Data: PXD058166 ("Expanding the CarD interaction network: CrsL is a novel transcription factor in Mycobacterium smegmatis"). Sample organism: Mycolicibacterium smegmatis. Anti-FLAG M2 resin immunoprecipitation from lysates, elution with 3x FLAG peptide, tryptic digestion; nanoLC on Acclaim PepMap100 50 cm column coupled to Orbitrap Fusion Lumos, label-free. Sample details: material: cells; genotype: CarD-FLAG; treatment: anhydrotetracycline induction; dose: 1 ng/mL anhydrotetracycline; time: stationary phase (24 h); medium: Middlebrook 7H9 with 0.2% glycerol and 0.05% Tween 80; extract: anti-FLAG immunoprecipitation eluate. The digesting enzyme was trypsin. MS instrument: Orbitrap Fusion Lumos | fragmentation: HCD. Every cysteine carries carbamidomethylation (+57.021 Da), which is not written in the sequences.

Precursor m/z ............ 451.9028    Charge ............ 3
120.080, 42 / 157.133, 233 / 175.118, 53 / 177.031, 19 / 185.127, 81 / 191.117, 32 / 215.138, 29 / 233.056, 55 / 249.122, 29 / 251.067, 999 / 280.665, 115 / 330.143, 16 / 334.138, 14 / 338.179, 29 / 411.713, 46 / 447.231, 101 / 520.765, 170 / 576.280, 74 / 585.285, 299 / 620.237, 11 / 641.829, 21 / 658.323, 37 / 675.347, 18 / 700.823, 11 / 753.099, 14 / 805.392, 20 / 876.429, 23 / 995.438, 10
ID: ALEFAFDAASRR - 99%
Mods: none
Mass error: +2.1 ppm
Intensity explained: 53%
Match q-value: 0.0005
Assigned peaks: 585.285 y10^2, 157.133 a2, 520.765 y9^2, 280.665 y5^2, 447.231 y8^2, 185.127 b2, 576.280 y10-18^2, 175.118 y1, 411.713 y7^2, 120.080 imm F, 658.323 y6-17, 338.179 y6^2, 876.429 y8-17, 641.829 y11^2, 805.392 y7-17, 675.347 y6, 334.138 int(AFD)